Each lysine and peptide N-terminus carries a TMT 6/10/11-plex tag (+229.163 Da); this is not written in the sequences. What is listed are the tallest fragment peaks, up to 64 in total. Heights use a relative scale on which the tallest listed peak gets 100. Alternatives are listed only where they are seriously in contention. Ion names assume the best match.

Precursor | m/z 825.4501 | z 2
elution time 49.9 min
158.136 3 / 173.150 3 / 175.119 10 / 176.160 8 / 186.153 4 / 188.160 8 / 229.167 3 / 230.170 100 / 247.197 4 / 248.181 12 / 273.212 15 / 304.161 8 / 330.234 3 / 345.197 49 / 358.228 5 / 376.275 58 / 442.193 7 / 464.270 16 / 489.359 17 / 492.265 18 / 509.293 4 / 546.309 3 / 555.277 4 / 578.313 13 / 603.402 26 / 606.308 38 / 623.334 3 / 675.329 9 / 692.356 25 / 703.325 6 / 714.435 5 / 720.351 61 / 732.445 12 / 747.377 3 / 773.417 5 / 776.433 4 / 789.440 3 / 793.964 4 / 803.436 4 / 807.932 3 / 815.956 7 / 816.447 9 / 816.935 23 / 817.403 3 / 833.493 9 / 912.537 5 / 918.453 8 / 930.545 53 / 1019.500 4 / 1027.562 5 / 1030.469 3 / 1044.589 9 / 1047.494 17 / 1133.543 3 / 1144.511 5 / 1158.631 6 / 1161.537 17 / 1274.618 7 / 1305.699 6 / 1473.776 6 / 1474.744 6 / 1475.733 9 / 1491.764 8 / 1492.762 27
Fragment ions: 376.275 = y1, 489.359 = y2, 603.402 = y3, 732.445 = y4, 833.493 = y5, 930.545 = y6, 1044.589 = y7, 1158.631 = y8, 1305.699 = y9, 345.197 = b1, 492.265 = b2, 606.308 = b3, 720.351 = b4, 817.403 = b5, 918.453 = b6, 1047.494 = b7, 1161.537 = b8, 1274.618 = b9, 714.435 = y4-H2O, 912.537 = y6-H2O, 1027.562 = y7-NH3, 703.325 = b4-NH3, 1030.469 = b7-NH3, 1144.511 = b8-NH3, 464.270 = a2, 578.313 = a3, 692.356 = a4, 1019.500 = a7, 1133.543 = a8, 816.447 = precursor-H2O^2, 816.935 = precursor-NH3^2, 442.193 = NPTE internal, 555.277 = PTENI internal, 230.170 = tag ion
Sequence: DFNNPTENIK
Assignment confidence: 99%
PTMs: only the fixed ones; Elemental formula: C67[13C]8H118N16[15N]2O23; Source protein: General odorant-binding protein 56a (Obp56a, Q9V8Y2); Residues: 57-66; Organism: Drosophila melanogaster

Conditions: The sample analysed here came from Drosophila melanogaster. The study asks how the skeletal muscle proteome of Drosophila changes with age, as part of work on the ubiquitin-conjugating enzyme UBE2D/eff in proteostasis. Thoraces from young (1-week) and old (8-week) male w1118 flies (5 biological replicates each) were TMT-labelled, pooled and fractionated, so every run holds all samples. The peptides come from proteins digested with trypsin. Fragmentation: HCD; instrument: Orbitrap Fusion.